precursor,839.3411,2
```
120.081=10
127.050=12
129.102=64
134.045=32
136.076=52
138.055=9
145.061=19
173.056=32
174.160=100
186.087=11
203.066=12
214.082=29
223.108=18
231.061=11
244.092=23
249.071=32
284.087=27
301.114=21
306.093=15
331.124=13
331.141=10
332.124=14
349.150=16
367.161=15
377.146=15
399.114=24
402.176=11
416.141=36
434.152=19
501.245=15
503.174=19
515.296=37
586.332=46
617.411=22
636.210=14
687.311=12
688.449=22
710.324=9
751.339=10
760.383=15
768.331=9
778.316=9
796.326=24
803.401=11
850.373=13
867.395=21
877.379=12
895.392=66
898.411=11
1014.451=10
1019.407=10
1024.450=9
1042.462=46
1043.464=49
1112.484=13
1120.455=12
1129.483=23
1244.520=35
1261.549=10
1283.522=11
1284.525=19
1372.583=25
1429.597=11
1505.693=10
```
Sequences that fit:
1) GSSYYTHVFSDQGDD (prob. 90%)
Precursor mass error: +5.1 ppm; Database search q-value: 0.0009; Measured neutral mass: 1676.668 Da; Stretches of unproven order: G1-S2, S3-Y4, S10-D11
Fragment assignments:
b8: 895.392
immonium Y: 136.076
b9 iso1: 1043.464
b9: 1042.462
y4-H2O: 416.141
b11: 1244.520
y2: 249.071
y1: 134.045
int GD: 173.056
b3-H2O: 214.082
b12: 1372.583
b7: 796.326
int DQ: 244.092
a8: 867.395
int DQG: 301.114
y4: 434.152
b2: 145.061
int YTHV: 501.245
b4-H2O: 377.146
y3: 306.093
y6: 636.210
int SDQ: 331.124
int SD: 203.066
b8-H2O: 877.379
b2-H2O: 127.050
y10: 1120.455
int QG: 186.087
y2-H2O: 231.061
b13: 1429.597
y11: 1283.522
int YTH: 402.176
y9: 1019.407
immonium F: 120.081
b9-H2O: 1024.450
a7: 768.331
b7-H2O: 778.316

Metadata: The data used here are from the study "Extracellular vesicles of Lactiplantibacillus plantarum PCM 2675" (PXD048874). The protease here was trypsin. Spectra were acquired on Q Exactive HF.